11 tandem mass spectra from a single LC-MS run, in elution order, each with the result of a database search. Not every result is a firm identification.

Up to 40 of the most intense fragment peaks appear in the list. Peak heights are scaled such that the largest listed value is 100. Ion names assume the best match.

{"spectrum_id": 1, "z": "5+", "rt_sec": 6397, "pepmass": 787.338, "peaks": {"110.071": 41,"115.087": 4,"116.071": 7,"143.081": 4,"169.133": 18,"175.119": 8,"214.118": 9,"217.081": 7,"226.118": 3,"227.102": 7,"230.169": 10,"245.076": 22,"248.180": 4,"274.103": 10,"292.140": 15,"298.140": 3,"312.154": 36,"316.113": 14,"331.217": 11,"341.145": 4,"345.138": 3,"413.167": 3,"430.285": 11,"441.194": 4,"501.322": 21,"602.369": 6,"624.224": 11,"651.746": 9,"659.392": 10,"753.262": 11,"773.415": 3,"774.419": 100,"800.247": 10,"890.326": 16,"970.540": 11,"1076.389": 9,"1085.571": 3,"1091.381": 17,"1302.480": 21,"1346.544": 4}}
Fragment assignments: [(774.419, "b6"), (110.071, "imm. H"), (312.154, "int DPV"), (245.076, "int DE"), (1302.480, "y10"), (501.322, "b3"), (890.326, "y6"), (292.140, "int PGH"), (316.113, "int DEA"), (753.262, "y5"), (970.540, "b8"), (430.285, "b2"), (331.217, "b1"), (624.224, "y4"), (230.169, "tag ion"), (274.103, "int TGD"), (800.247, "int PQDTY(+79.97)D"), (659.392, "b5"), (1076.389, "y8"), (651.746, "y10(2+)"), (214.118, "int AAA"), (175.119, "y1"), (217.081, "int DT"), (227.102, "int PE"), (602.369, "b4"), (341.145, "int PQD"), (143.081, "int AA"), (115.087, "int AA-CO"), (413.167, "int DPEA"), (1085.571, "b9"), (226.118, "int PQ"), (298.140, "int PEA"), (345.138, "int QDT")]
Peptide: (+229.16)-TVATGDPVDEAAALPGHPQDTY(+79.97)DPEADHEC(+57.02)C(+57.02)ER - 75% or (+229.16)-TVATGDPVDEAAALPGHPQDT(+79.97)YDPEADHEC(+57.02)C(+57.02)ER - 15%
Protein: Potassium voltage-gated channel subfamily A member 2 (Kcna2, P63141)

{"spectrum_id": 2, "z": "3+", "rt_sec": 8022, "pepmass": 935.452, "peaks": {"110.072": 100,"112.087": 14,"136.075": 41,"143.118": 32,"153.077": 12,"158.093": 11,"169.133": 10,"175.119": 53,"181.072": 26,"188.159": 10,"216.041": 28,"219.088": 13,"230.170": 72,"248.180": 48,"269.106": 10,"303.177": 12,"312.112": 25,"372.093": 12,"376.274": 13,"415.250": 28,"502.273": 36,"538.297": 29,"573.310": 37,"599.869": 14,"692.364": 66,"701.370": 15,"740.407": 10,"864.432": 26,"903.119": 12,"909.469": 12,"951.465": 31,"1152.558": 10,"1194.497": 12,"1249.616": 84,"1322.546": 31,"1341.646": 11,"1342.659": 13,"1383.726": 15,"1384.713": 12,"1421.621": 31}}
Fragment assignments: [(230.170, "tag ion"), (692.364, "b10(2+)"), (175.119, "y1"), (136.075, "imm. Y"), (573.310, "y7"), (502.273, "y6"), (1322.546, "y13"), (951.465, "y10"), (1421.621, "y14"), (415.250, "b2"), (216.041, "imm. Y(ph)"), (864.432, "y9"), (1383.726, "b10"), (701.370, "y8"), (112.087, "imm. R-NH3"), (303.177, "y3"), (372.093, "int GAY(+79.97)"), (1194.497, "y11"), (158.093, "y1-NH3"), (740.407, "b4-NH3")]
Peptide: (+229.16)-GQWRPVSVEDVGAY(+79.97)SYQAGAAAGR - 90%
Modified residues: a TMT 6/10/11-plex tag on the N-terminus and phosphorylation on Y14
Protein: Brain-enriched guanylate kinase-associated protein (Begain, Q68EF6)

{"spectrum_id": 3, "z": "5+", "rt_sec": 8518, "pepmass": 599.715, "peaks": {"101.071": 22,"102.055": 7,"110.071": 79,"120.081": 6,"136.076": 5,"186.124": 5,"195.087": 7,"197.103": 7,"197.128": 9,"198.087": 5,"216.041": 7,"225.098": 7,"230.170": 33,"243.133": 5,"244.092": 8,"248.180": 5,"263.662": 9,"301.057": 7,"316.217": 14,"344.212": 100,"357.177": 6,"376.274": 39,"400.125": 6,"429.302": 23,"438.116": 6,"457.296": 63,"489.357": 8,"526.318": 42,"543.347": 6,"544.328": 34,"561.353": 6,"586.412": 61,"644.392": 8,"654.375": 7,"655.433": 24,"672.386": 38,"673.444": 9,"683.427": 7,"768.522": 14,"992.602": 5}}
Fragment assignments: [(344.212, "b1"), (110.071, "imm. H"), (457.296, "b2"), (586.412, "y3"), (526.318, "b3-H2O"), (376.274, "y1"), (672.386, "b4"), (544.328, "b3"), (230.170, "tag ion"), (655.433, "y4-H3PO4"), (429.302, "a2"), (101.071, "imm. Q"), (316.217, "a1"), (768.522, "y5-H3PO4"), (489.357, "y2"), (644.392, "a4"), (244.092, "int EN"), (216.041, "imm. Y(ph)"), (195.087, "int HG"), (197.103, "int SH-CO"), (301.057, "int GY(+79.97)"), (102.055, "imm. E"), (654.375, "b4-H2O"), (225.098, "int SH"), (400.125, "int GY(+79.97)V"), (438.116, "int HGY(+79.97)"), (357.177, "int IEN"), (992.602, "y7-H3PO4"), (243.133, "int IE"), (136.076, "imm. Y")]
Peptide: (+229.16)-NLSQIENVHGY(+79.97)VLQSHIS(+79.97)PLK(+229.16) - 95%
Modified residues: a TMT 6/10/11-plex tag on the N-terminus, phosphorylation on Y11, phosphorylation on S18 and a TMT 6/10/11-plex tag on K21
Protein: Disks large homolog 2 (Dlg2, Q91XM9)

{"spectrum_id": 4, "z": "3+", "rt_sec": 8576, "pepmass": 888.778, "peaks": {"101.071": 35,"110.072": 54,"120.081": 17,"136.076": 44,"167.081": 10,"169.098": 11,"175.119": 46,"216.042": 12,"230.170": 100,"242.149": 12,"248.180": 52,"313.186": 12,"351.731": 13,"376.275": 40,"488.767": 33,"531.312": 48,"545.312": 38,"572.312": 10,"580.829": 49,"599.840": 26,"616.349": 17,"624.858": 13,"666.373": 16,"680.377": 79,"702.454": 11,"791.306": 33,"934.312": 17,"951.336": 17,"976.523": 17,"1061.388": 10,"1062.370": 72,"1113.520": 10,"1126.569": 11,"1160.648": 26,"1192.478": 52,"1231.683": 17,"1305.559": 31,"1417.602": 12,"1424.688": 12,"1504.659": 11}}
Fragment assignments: [(230.170, "tag ion"), (680.377, "b8(2+)"), (1062.370, "y8-NH3"), (1192.478, "y9"), (580.829, "b6(2+)"), (175.119, "y1"), (136.076, "imm. Y"), (545.312, "b5(2+)"), (101.071, "imm. Q"), (791.306, "y6"), (488.767, "b4(2+)"), (1305.559, "y10"), (1160.648, "b6"), (951.336, "y7"), (934.312, "y7-NH3"), (976.523, "b4"), (616.349, "b7(2+)"), (1231.683, "b7"), (351.731, "b2(2+)"), (313.186, "int AQL"), (216.042, "imm. Y(ph)"), (242.149, "int QL"), (1504.659, "y12"), (702.454, "b2"), (572.312, "b6-NH3(2+)"), (1061.388, "y8-H2O")]
Peptide: (+229.16)-K(+229.16)DC(+57.02)NLAAQLLQC(+57.02)SQTY(+79.97)GR - 99%
Modified residues: a TMT 6/10/11-plex tag on the N-terminus, a TMT 6/10/11-plex tag on K1, carbamidomethylation on C3, carbamidomethylation on C12 and phosphorylation on Y16
Protein: Brain-enriched guanylate kinase-associated protein (Begain, Q68EF6)

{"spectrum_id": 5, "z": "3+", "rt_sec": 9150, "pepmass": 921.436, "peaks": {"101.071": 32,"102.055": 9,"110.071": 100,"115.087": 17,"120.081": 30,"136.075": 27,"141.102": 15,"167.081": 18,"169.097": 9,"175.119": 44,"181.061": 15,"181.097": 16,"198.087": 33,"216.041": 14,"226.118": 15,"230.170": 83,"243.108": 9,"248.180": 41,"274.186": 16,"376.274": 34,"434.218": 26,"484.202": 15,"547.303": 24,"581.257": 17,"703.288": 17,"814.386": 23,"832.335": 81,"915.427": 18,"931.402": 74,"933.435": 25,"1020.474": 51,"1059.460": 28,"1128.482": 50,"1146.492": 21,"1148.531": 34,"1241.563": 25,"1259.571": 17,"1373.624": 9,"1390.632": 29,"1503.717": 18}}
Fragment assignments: [(230.170, "tag ion"), (832.335, "b4"), (931.402, "b5"), (1020.474, "y9"), (1128.482, "b7-H2O"), (175.119, "y1"), (1148.531, "y10"), (101.071, "imm. Q"), (1390.632, "y12"), (1059.460, "b6"), (136.075, "imm. Y"), (434.218, "y3"), (1241.563, "b8-H2O"), (933.435, "y8"), (547.303, "y4"), (1146.492, "b7"), (915.427, "prec-H2O(3+)"), (1503.717, "y13"), (703.288, "b3"), (1259.571, "b8"), (274.186, "y2"), (216.041, "imm. Y(ph)"), (102.055, "imm. E"), (243.108, "int NQ")]
Peptide: (+229.16)-TY(+79.97)EEVQSIINQQSGEAEIC(+57.02)VR - 99%
Modified residues: a TMT 6/10/11-plex tag on the N-terminus, phosphorylation on Y2 and carbamidomethylation on C19
Protein: Protein piccolo (Pclo, Q9QYX7)

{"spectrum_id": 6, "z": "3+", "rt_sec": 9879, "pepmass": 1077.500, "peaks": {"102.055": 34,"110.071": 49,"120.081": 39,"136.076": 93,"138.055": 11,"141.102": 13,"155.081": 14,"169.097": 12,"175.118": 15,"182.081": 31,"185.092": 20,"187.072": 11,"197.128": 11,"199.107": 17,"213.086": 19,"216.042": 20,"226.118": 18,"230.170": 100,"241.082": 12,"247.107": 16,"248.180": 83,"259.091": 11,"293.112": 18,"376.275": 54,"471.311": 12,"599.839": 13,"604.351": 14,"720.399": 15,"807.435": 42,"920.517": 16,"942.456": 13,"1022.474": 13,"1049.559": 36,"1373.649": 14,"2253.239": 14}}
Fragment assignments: [(230.170, "tag ion"), (136.076, "imm. Y"), (807.435, "y7"), (120.081, "imm. F"), (1049.559, "y9"), (102.055, "imm. E"), (216.042, "imm. Y(ph)"), (920.517, "y8"), (720.399, "y6"), (175.118, "y1"), (604.351, "b4"), (1022.474, "b8")]
Peptide: (+229.16)-SSTVTSDDNDNEY(+79.97)TTELELSPFSTIR - 80% or other - 20%

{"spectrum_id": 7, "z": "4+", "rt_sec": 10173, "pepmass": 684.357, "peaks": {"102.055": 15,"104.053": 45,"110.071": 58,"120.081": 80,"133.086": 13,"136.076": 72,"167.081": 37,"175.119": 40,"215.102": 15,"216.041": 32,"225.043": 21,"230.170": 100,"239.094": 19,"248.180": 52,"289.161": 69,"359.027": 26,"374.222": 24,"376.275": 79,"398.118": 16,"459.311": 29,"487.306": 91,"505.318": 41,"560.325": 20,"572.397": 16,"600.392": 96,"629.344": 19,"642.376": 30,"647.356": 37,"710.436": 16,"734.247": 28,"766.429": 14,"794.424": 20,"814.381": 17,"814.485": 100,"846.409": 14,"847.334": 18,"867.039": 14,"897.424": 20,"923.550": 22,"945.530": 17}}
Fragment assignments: [(230.170, "tag ion"), (814.485, "b6"), (600.392, "b4"), (487.306, "b3"), (136.076, "imm. Y"), (289.161, "y2"), (104.053, "imm. M"), (175.119, "y1"), (216.041, "imm. Y(ph)"), (459.311, "a3"), (734.247, "y5"), (374.222, "b2"), (560.325, "int SDK(+229.16)"), (847.334, "y6"), (945.530, "b7"), (572.397, "a4"), (215.102, "int VD")]
Peptide: (+229.16)-GSLIVDMVSDK(+229.16)GNLIY(+79.97)SDNR - 90%
Modified residues: a TMT 6/10/11-plex tag on the N-terminus, a TMT 6/10/11-plex tag on K11 and phosphorylation on Y16
Protein: Glutamate receptor ionotropic, NMDA 2A (Grin2a, P35436)

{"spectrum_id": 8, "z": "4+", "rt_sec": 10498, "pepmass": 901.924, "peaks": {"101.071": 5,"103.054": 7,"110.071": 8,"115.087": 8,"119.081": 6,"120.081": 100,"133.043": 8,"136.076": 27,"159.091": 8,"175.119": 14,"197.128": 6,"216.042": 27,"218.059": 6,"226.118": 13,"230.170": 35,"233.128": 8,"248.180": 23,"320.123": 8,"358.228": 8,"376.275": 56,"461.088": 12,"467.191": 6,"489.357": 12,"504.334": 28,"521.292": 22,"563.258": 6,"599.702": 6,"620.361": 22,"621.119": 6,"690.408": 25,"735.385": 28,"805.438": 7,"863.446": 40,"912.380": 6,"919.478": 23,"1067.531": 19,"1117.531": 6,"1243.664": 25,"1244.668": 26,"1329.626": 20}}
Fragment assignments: [(120.081, "imm. F"), (376.275, "y1"), (863.446, "b5"), (230.170, "tag ion"), (504.334, "y2"), (735.385, "b4"), (216.042, "imm. Y(ph)"), (136.076, "imm. Y"), (1244.668, "y8 M+1"), (690.408, "y3"), (1243.664, "y8"), (919.478, "y5"), (620.361, "b3"), (521.292, "b2"), (1329.626, "b9"), (1067.531, "b7"), (226.118, "int PQ"), (461.088, "int C(+57.02)GY(+79.97)"), (358.228, "b1"), (320.123, "int GFD"), (159.091, "imm. W"), (133.043, "imm. C(cam)"), (805.438, "y4"), (621.119, "int C(+57.02)C(+57.02)GY(+79.97)"), (218.059, "int C(+57.02)G"), (467.191, "int FGFD"), (101.071, "imm. Q")]
Peptide: (+229.16)-QYVDQFGFDVVTC(+57.02)C(+57.02)GY(+79.97)LPQVNDWQK(+229.16) - 80% or (+229.16)-QYVDQFGFDVVT(+79.97)C(+57.02)C(+57.02)GYLPQVNDWQK(+229.16) - 20%
Protein: Ketosamine-3-kinase (Fn3krp, Q8K274)

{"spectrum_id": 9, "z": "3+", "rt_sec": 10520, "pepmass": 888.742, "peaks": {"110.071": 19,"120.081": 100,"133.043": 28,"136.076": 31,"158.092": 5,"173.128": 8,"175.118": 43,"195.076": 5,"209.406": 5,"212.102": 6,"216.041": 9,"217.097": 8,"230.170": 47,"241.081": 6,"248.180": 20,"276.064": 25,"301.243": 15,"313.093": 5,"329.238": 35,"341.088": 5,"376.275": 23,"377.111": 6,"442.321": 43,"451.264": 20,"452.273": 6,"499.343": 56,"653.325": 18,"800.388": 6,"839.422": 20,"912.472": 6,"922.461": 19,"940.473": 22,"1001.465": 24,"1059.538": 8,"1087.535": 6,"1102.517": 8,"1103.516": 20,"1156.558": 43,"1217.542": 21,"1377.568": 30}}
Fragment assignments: [(120.081, "imm. F"), (499.343, "b3"), (230.170, "tag ion"), (1156.558, "b8-H2O"), (175.118, "y1"), (442.321, "b2"), (329.238, "b1"), (136.076, "imm. Y"), (1377.568, "y11"), (133.043, "imm. C(cam)"), (276.064, "int C(+57.02)D"), (1001.465, "y8"), (940.473, "b6"), (1217.542, "y10"), (451.264, "y3"), (839.422, "b5"), (922.461, "b6-H2O"), (653.325, "y5"), (301.243, "a1"), (216.041, "imm. Y(ph)"), (1102.517, "y9"), (1059.538, "a7"), (912.472, "a6"), (1087.535, "b7"), (377.111, "int C(+57.02)DT"), (800.388, "y6"), (313.093, "int PY(+79.97)-CO"), (341.088, "int PY(+79.97)"), (158.092, "y1-NH3")]
Peptide: (+229.16)-VLGPY(+79.97)TFSIC(+57.02)DTSNFSDYIR - 99%
Modified residues: a TMT 6/10/11-plex tag on the N-terminus, phosphorylation on Y5 and carbamidomethylation on C10
Protein: Ubiquitin-like modifier-activating enzyme 1 (Uba1, Q02053)

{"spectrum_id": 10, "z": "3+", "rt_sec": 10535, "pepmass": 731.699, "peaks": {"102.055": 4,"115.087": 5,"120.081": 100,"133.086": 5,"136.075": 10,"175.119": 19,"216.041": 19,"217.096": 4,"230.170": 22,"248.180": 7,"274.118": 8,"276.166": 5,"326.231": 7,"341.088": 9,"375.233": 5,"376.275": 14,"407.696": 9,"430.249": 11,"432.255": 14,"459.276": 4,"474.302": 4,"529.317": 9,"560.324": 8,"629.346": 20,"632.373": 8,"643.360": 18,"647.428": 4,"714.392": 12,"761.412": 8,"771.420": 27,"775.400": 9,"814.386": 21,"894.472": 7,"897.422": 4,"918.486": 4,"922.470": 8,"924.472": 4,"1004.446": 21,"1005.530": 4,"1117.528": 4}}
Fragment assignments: [(120.081, "imm. F"), (771.420, "b6"), (230.170, "tag ion"), (1004.446, "y8"), (175.119, "y1"), (216.041, "imm. Y(ph)"), (643.360, "b4"), (432.255, "y4"), (714.392, "b5"), (430.249, "b2"), (136.075, "imm. Y"), (529.317, "b3"), (761.412, "y7"), (632.373, "y6"), (375.233, "y3"), (1117.528, "y9"), (102.055, "imm. E"), (918.486, "b7")]
Peptide: (+229.16)-AEVNAGFSAIY(+79.97)ESIGSLR - 98%
Modified residues: a TMT 6/10/11-plex tag on the N-terminus and phosphorylation on Y11
Protein: Protein FAM81A (Fam81a, Q3UXZ6)

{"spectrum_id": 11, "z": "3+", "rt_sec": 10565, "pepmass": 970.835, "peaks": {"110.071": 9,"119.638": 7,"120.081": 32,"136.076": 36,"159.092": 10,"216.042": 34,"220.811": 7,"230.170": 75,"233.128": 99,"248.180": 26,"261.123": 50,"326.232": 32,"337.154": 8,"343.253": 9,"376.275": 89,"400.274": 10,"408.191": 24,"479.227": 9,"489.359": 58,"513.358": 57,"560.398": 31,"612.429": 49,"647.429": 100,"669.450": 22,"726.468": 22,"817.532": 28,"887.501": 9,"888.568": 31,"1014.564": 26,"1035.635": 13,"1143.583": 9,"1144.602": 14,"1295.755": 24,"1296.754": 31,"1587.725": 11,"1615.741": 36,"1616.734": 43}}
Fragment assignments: [(647.429, "y4"), (233.128, "int PY-CO"), (376.275, "y1"), (230.170, "tag ion"), (489.359, "y2"), (513.358, "b3"), (261.123, "int PY"), (612.429, "b4"), (1616.734, "b13 M+1"), (1615.741, "b13"), (136.076, "imm. Y"), (216.042, "imm. Y(ph)"), (120.081, "imm. F"), (1296.754, "y10 M+1"), (888.568, "y7"), (560.398, "y3"), (817.532, "y6"), (1014.564, "b8"), (408.191, "int PYF"), (1295.755, "y10"), (669.450, "b5"), (726.468, "b6"), (1035.635, "y8"), (400.274, "b2"), (343.253, "b1"), (1143.583, "b9"), (479.227, "int APYF")]
Peptide: (+229.16)-IGIVGGC(+57.02)QEY(+79.97)TGAPYFAGISALK(+229.16) - 95%
Modified residues: a TMT 6/10/11-plex tag on the N-terminus, carbamidomethylation on C7, phosphorylation on Y10 and a TMT 6/10/11-plex tag on K23
Protein: ATP-dependent (S)-NAD(P)H-hydrate dehydratase (Naxd, Q9CZ42)

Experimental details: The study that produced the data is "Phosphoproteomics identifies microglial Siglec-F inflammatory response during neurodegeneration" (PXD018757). The sample is from Mus musculus. Phosphoproteomics of mouse models of neurodegeneration (CK-p25, 5XFAD, Tau P301S) in hippocampus and cortex, compared with wild-type or control mice. TMT-multiplexed peptides were enriched for phosphotyrosine, MAPK/CDK substrate motifs or global phosphopeptides. Urea lysis, trypsin digestion, TMT 6/10-plex labelling, pTyr IP plus IMAC, pSer/pThr motif IP, high-pH fractionation, Fe-NTA; nanoLC-MS/MS on Q Exactive Plus/HF-X Orbitrap, HCD. The sample: method: TMT labelled, phosphopeptide enrichment, LC-MS/MS; extract: phosphotyrosine enrichment. Protease used: trypsin. Precursor fragmentation: HCD.